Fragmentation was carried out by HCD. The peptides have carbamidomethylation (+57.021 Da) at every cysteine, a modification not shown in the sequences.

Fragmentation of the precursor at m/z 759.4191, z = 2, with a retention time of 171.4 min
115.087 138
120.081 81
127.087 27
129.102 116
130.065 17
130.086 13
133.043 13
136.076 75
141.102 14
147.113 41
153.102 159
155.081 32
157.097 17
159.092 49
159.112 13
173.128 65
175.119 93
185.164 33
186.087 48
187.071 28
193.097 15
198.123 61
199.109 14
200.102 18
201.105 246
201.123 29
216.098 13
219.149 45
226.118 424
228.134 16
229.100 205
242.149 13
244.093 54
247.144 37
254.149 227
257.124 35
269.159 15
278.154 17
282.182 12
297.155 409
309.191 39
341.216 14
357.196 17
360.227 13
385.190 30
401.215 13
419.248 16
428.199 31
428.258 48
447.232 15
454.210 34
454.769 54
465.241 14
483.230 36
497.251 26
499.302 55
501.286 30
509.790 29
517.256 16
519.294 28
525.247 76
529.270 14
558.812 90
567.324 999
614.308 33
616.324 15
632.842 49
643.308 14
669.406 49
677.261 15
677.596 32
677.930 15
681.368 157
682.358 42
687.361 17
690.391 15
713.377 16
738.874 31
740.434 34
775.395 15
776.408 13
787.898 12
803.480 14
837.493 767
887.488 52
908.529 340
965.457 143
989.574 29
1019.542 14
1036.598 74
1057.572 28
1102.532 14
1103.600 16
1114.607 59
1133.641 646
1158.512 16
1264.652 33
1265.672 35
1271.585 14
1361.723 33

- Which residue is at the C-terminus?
  Arginine, i.e. R.

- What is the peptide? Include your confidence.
  1) GVPMPQAPAGLAGPVR	0.99

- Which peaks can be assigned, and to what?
  y12++ 567.324 | y9 837.493 | y12 1133.641 | int PQ 226.118 | int PQA 297.155 | y10 908.529 | int PM-CO 201.105 | b3 254.149 | int PM 229.100 | y14++ 681.368 | a2 129.102 | y1 175.119 | y12-NH3++ 558.812 | int PMPQA 525.247 | y11 1036.598 | int PQ-CO 198.123 | y5 499.302 | y10++ 454.769 | y7 669.406 | y13++ 632.842 | y4 428.258 | int PMPQ 454.210 | y8 740.434 | y14 1361.723 | int GP 155.081 | int MPQA 428.199 | b4 385.190 | int GP-CO 127.087 | int QA 200.102 | b2 157.097 | a4 357.196 | y9++ 419.248 | b11 1019.542 | int PQAPA 465.241 | int AGL 242.149

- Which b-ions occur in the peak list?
  b2, b3, b4 and b11.

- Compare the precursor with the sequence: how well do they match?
  The theoretical value, m/z 759.4165, yields a relative error of +3.4 ppm.

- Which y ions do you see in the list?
  y1, y4, y5, y7, y8, y9, y10, y11, y12, y13 and y14.